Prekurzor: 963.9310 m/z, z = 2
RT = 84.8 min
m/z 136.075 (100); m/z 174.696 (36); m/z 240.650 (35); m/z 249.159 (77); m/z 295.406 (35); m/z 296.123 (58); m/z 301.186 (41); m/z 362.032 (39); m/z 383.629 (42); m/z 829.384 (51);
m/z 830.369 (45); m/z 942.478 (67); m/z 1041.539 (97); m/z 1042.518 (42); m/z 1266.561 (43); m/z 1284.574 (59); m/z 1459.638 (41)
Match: YLSDNVHLVC(cam)EETANY (prob. 90%)
Modified residues: carbamidomethylation on C10; Elemental formula: C83H123N21O30S; Calculated mass: 1925.8465 Da; Error: +0.5 ppm; Matched intensity: 54%; Bond coverage: 5 of 15; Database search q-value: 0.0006; From protein: Hsp90 co-chaperone Cdc37 (CDC37, Q16543); Protein's organism: Homo sapiens; Neutral mass: 1925.847 Da; Cleavage: one end was not made by the enzyme; Stretches of unproven order: Y1-H7, C10-E12, T13-A14, N15-Y16
Matched peaks:
136.075 → immonium Y
249.159 → a(2)
296.123 → y(2)
829.384 → b(7)
942.478 → b(8)
1041.539 → b(9)
1459.638 → b(12)

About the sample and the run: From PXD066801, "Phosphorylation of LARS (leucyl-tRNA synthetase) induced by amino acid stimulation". Sample organism: Homo sapiens. The study asks which post-translational modifications leucyl-tRNA synthetase (LARS) acquires when cells are stimulated with amino acids, linked to its lysosomal, mTORC1-activating role. FLAG-tagged LARS expressed in HEK293T cells was affinity-purified after 24 h amino acid starvation or after 1 h amino acid restimulation, and the LARS gel band was analysed for phosphorylation. Experimental condition: strain: HEK293T; material: cells; genotype: overexpression of FLAG-tagged LARS; extract: anti-FLAG affinity purification, in-gel digest of LARS band. Proteolysis was carried out with trypsin. Instrument of acquisition: Orbitrap Eclipse.